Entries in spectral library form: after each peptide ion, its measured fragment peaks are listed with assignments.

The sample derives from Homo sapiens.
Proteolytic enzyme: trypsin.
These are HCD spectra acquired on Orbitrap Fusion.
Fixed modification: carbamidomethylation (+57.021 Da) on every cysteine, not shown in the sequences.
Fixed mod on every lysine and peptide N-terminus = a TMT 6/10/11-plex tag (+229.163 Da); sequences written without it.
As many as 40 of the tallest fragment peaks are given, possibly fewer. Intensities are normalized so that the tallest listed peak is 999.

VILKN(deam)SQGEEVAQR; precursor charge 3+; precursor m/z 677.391
    1721.9237(61)
    1118.5049(252) "y(10)"
    1072.4958(67)
    1050.4921(121)
    1003.4769(999) "y(9)"
    938.5259(395)
    938.0242(238)
    937.0220(168)
    936.5220(110)
    873.5729(151)
    872.5725(125)
    869.5641(72)
    851.4685(117) "y(13)++"
    828.9826(81) "b(11)++"
    804.4261(58)
    794.9258(70) "y(12)++"
    788.3858(63) "y(7)"
    779.4449(270) "b(10)++"
    765.4461(71)
    714.9238(133) "b(9)++"
    699.4589(62) "ILKN(deam) internal"
    635.3575(67)
    602.3262(94) "y(5)"
    557.8626(57) "b(6)++"
    555.4061(106) "b(3)"
    514.3474(935) "b(5)++"
    513.8470(78)
    478.3577(64)
    473.2817(147) "y(4)"
    465.8400(147)
    456.8351(111) "b(4)++"
    442.3214(192) "b(2)"
    329.2372(305) "b(1)"
    306.1584(288)
    301.2426(175) "a(1)"
    230.1695(627) "intact tag"
    175.1184(448) "y(1)"
    173.1488(71)
    158.0919(68) "y(1)-NH3"
    136.0751(58)
Probability correct: 0.99

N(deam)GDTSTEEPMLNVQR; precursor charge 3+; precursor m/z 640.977
    1064.4413(143)
    986.5053(93) "y(8)"
    935.4199(264) "b(7)"
    907.4232(166) "a(7)"
    857.4636(999) "y(7)"
    806.3728(180) "b(6)"
    788.3583(264) "b(6)-H2O"
    778.3745(109) "a(6)"
    760.4120(312) "y(6)"
    705.3223(298) "b(5)"
    687.3121(263) "b(5)-H2O"
    677.3320(110) "a(5)"
    629.3722(446) "y(5)"
    618.2918(320) "b(4)"
    613.3521(212)
    600.2824(92) "b(4)-H2O"
    597.3233(96)
    540.3023(460)
    518.2518(106)
    517.2416(636) "b(3)"
    516.2906(248) "y(4)"
    512.3044(135)
    429.2368(103) "y(7)++"
    393.2328(227)
    385.6789(123)
    345.1964(96) "b(1)"
    342.1827(92) "PML internal"
    303.1770(83) "y(2)"
    286.1504(108) "y(2)-NH3"
    248.1812(100)
    241.0821(95)
    231.0973(114) "TE internal"
    230.1696(423) "intact tag"
    229.1003(214) "PM internal"
    228.1344(109) "LN internal"
    226.2759(178)
    201.1052(268) "PM-CO internal"
    175.1188(288) "y(1)"
    153.1019(182)
    153.0658(105)
Probability correct: 0.99